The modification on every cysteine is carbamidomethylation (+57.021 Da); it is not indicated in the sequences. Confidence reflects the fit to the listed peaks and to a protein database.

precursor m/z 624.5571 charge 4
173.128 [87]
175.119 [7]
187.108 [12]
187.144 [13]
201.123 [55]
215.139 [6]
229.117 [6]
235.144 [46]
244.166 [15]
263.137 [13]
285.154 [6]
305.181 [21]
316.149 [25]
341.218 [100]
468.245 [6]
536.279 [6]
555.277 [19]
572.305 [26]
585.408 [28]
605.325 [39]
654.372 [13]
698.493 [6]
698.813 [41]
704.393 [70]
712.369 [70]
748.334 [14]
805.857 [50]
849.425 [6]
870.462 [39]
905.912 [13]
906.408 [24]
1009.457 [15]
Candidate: STLGNVLSIDVCNLCHPFYTGK (prob. 90%)
Modified residues: only the fixed ones
Monoisotopic mass: 2494.1985 Da
Mass error: +0.3 ppm
Intensity explained: 37%
Taxon: Pseudomonas putida
Measured neutral mass: 2494.199 Da
Order taken from the database: S1-V6, S8-I9, D10-V11, C12-L14, P17-F18, T20-K22
Peak labels: 712.369 (y6) | 805.857 (y13(2+)) | 698.813 (y11(2+)) | 572.305 (b6) | 316.149 (internal-SID) | 906.408 (y15(2+) iso1) | 305.181 (y3) | 555.277 (b6-NH3) | 1009.457 (y8) | 905.912 (y15(2+)) | 187.108 (y2-NH3) | 849.425 (y7) | 468.245 (y4) | 285.154 (internal-LGN)

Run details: The sample was prepared from Pseudomonas putida KT2440. Digestion was done with trypsin. The instrument used was LTQ Orbitrap XL.